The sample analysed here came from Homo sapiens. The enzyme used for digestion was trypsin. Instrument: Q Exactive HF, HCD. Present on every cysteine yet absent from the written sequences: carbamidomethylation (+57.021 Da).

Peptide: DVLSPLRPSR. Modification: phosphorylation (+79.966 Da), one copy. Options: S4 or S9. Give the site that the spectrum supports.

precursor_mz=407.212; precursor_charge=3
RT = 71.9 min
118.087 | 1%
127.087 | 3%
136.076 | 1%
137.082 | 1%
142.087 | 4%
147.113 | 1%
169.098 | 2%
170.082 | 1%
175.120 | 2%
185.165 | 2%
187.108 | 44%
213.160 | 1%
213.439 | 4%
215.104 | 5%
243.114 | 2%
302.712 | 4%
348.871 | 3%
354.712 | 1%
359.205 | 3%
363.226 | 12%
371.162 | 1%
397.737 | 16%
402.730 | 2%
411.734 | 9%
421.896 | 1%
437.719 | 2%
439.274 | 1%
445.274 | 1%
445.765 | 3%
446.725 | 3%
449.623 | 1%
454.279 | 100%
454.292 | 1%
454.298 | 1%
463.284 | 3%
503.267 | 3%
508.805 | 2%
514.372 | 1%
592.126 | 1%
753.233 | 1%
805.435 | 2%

The observation of y(3) at 359.205 and y(6)++ at 363.226 is consistent with S4 and inconsistent with S9. The modification lies on S4, hence DVLS[+79.9663]PLRPSR.

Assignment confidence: secure
Fragment matches: 175.120 = y(1), 185.165 = internal VL-CO, 187.108 = a(2), 213.160 = internal VL, 215.104 = b(2), 354.712 = y(6)-NH3++, 359.205 = y(3), 363.226 = y(6)++, 397.737 = y(7)-H3PO4++, 437.719 = y(7)-H2O++, 446.725 = y(7)++, 454.279 = y(8)-H3PO4++, 503.267 = y(8)++